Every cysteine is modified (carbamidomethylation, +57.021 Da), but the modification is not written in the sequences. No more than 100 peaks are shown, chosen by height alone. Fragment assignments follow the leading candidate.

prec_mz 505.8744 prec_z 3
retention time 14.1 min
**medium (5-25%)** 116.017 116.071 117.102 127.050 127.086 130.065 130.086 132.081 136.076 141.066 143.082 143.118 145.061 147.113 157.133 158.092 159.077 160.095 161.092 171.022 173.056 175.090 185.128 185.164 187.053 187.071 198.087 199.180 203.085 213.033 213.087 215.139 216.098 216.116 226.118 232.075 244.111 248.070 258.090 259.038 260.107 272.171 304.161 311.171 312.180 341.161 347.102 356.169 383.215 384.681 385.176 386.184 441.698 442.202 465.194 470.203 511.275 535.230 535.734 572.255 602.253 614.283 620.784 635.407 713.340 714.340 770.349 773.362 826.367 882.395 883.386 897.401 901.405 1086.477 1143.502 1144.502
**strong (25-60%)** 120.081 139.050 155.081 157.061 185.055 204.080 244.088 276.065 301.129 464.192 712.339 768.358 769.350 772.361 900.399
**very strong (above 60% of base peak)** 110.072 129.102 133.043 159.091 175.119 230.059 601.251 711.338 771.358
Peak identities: y1 175.12; y2 304.16; y3 464.19; y4 601.25; y4^2 301.13; y5 714.34; y6 771.36; y7 900.40; y8 1086.48; y9 1143.50; y9^2 572.26; y10^2 620.78; b2 276.07; y1-NH3 158.09; y7-H2O 882.40; y7-H2O^2 441.70; y8-NH3^2 535.23; a1 133.04; a2 248.07; int(PGW) 341.16; int(PGWE) 470.20; imm(H) 110.07; imm(W) 159.09; imm(W)+i 160.10; y7-H2O^2+i 442.20; y3+i 465.19; y8-NH3^2+i 535.73; y4+i 602.25; y6+i 772.36; y6+2i 773.36; y7+i 901.41; y9+i 1144.50
Candidate peptides: {"CDPGWEGLHCER": "high, 99%"}
PTMs: only the fixed ones; Backbone bonds with an ion: 10 of 11; Protein match: Protein delta homolog 2 (DLK2, Q6UY11); Position in protein: 48-59

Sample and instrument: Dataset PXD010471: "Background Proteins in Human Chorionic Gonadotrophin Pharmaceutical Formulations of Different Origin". Sampled organism(s): Homo sapiens. Protein cleavage by trypsin. Instrument = Q Exactive; fragmentation = HCD.